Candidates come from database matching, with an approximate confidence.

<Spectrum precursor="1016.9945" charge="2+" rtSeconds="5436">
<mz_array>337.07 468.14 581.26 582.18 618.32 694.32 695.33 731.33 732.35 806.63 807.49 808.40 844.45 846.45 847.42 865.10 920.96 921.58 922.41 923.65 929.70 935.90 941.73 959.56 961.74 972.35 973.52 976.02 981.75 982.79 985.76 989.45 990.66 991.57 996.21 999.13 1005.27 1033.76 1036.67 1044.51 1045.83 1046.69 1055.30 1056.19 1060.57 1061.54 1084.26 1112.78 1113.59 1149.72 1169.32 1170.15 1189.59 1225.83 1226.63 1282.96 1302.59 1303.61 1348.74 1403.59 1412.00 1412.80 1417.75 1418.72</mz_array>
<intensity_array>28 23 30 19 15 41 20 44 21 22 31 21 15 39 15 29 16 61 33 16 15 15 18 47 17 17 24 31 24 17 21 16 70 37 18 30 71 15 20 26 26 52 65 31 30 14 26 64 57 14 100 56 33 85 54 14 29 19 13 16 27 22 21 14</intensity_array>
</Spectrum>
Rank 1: ASMLEDNEVAEILNEISR (0.90)
PTMs: none; Chemical formula: C84H141N23O33S; Theoretical neutral mass: 2031.9783 Da; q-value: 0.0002; Precursor neutral mass: 2031.974 Da; Stretches of unproven order: S2-D6, N7-V9, N14-R18
Peak labels: y5 (618.32); y12^2 (694.32); y6 (731.33); y6+i (732.35); y7 (844.45); b9-NH3 (972.35); y8 (973.52); y17^2 (981.75); b9 (989.45); y9 (1044.51); b10 (1060.57); b10+i (1061.54); b11 (1189.59); b12 (1302.59); b12+i (1303.61)

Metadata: Enzyme: trypsin. The data were collected using CID fragmentation. Fragment tolerance: 0.5 m/z.